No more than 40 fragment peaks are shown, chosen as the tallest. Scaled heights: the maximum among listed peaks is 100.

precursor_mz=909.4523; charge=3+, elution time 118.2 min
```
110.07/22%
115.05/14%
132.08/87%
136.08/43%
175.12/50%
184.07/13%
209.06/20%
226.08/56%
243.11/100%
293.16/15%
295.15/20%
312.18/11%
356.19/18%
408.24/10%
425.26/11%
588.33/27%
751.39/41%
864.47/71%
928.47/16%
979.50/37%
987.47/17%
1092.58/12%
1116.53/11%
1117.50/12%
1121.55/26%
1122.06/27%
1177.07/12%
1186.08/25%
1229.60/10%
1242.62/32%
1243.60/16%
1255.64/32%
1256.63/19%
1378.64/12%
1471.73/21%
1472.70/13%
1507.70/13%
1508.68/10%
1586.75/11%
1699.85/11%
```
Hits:
  NQIEGTLDRLDTDYLDLYYIHR	99%
PTMs: none; Formula: C121H184N32O40; Monoisotopic mass: 2725.3348 Da; Precursor error: +0.1 ppm; Share of listed intensity explained: 69%; Cleavages seen: 16 of 21; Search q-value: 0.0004; Measured neutral mass: 2725.335 Da
Fragment matches: 175.12 = y1 +R | 312.18 = y2 +H | 425.26 = y3 +I | 588.33 = y4 +Y | 751.39 = y5 +Y | 864.47 = y6 +L | 979.50 = y7 +D | 1092.58 = y8 +L | 1586.75 = y12 | 1699.85 = y13 +L | 928.47 = y14²⁺ +R | 1121.55 = y18²⁺ | 1186.08 = y19²⁺ +E | 1242.62 = y20²⁺ +I | 243.11 = b2 +NQ | 356.19 = b3 +I | 1255.64 = b11 | 1471.73 = b13 +TD | 295.15 = y2-NH3 | 1177.07 = y19-H2O²⁺ | 226.08 = b2-NH3 | 110.07 = imm. H | 136.08 = imm. Y

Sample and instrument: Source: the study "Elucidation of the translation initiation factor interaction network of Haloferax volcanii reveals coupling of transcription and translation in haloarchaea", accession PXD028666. Origin (species): Haloferax volcanii. Conditions of this sample: material: cytoplasmic extract, nickel affinity eluate; extract: His6-tag co-affinity isolation, tryptic digest. enzyme=trypsin. Fragmentation by HCD; spectra measured on LTQ Orbitrap Velos.